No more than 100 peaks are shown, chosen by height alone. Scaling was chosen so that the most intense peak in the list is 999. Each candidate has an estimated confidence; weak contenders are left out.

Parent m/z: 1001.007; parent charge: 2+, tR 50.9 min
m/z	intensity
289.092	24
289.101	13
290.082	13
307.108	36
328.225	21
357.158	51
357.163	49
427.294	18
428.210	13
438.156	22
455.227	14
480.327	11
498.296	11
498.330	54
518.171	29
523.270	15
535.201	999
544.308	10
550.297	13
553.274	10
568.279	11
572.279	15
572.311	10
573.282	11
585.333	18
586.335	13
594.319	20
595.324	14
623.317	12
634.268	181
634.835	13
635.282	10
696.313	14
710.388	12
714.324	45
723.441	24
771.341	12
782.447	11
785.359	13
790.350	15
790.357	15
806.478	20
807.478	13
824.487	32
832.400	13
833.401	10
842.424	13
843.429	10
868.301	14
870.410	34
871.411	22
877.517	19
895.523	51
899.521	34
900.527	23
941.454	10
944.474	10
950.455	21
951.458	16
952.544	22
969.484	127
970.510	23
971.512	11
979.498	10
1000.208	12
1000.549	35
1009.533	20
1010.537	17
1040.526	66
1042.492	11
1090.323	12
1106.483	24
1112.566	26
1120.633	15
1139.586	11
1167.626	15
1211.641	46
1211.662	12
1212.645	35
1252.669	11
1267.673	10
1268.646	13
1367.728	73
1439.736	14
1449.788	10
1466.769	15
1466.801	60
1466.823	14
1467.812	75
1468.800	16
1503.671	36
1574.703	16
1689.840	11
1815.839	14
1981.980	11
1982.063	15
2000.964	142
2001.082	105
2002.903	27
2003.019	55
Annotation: 535.20: y4 | 634.27: y5 | 1467.81: b15 isotope | 1367.73: b14 | 1466.80: b15 | 498.33: b5 | 895.52: b9 | 357.16: int(PMQ) | 1211.64: b12 | 307.11: y2 | 1503.67: y14 | 1212.65: b12 isotope | 824.49: b8 | 518.17: y4-17 | 1112.57: b11 | 723.44: b7 | 1106.48: y10 | 438.16: y3 | 952.54: b10 | 328.23: b3 | 806.48: b8-18 | 877.52: b9-18 | 427.29: b4 | 1574.70: y15 | 790.36: y7 | 455.23: int(PQTAG) | 290.08: y2-17 | 1268.65: b13 | 807.48: b8-18 isotope | 480.33: b5-18 | 1449.79: b15-17
Top candidate: TLIVAPQTAGC[Carbamidomethyl]VGVVPMQC[Carbamidomethyl]
Certainty: 0.99
Modifications: carbamidomethylation on C11 and carbamidomethylation on C19
Formula: C85H145N23O26S3
Calculated mass: 1999.9893 Da
Explained intensity: 58%
Backbone bonds with an ion: 14 of 18
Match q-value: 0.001
Organism: Chryseobacterium nematophagum
Observed mass: 1999.999 Da
Termini: one end was not made by the enzyme
Order not fixed by the main ion series: T1-I3, P6-Q7, Q18-C19

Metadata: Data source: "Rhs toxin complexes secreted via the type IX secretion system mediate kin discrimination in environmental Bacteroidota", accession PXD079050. Sample organism: Chryseobacterium nematophagum. Sample conditions: material: culture supernatant (secreted proteins); time: overnight culture; extract: TCA precipitation. The enzyme used for digestion was trypsin. MS instrument: timsTOF HT.